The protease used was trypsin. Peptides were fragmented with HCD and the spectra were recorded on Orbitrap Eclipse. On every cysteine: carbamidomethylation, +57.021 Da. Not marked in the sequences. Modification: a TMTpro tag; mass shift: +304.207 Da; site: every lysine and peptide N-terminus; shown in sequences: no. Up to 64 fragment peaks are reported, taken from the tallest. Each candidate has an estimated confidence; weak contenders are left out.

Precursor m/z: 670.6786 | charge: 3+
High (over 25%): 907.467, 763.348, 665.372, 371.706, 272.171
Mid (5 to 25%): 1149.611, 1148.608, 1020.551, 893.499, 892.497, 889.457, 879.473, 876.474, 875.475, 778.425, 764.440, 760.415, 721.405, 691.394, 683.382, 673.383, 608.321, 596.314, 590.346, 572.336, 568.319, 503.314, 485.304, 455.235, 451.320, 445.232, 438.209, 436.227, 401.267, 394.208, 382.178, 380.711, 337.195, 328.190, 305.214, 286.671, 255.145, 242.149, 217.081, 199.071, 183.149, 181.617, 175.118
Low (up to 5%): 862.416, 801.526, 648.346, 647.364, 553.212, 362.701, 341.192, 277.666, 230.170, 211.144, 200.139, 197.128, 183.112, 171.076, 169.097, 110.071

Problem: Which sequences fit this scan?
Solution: PTSTSELQVPINS[+79.9663]PR 99%

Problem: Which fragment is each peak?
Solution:
175.118,y1
272.171,y2
553.212,y4
763.348,y6
382.178,y6^2+
862.416,y7
503.314,b2
590.346,b3
691.394,b4
778.425,b5
907.467,b6
1020.551,b7
1148.608,b8
255.145,y2-NH3
341.192,y3-H3PO4
455.235,y4-H3PO4
568.319,y5-H3PO4
665.372,y6-H3PO4
764.440,y7-H3PO4
892.497,y8-H3PO4
485.304,b2-H2O
572.336,b3-H2O
673.383,b4-H2O
760.415,b5-H2O
889.457,b6-H2O
879.473,a6
183.149,PI-CO internal
197.128,VP internal
199.071,SE-H2O internal
211.144,PI internal
217.081,SE internal
242.149,LQ internal
305.214,whole tag
1149.611,b8 isotope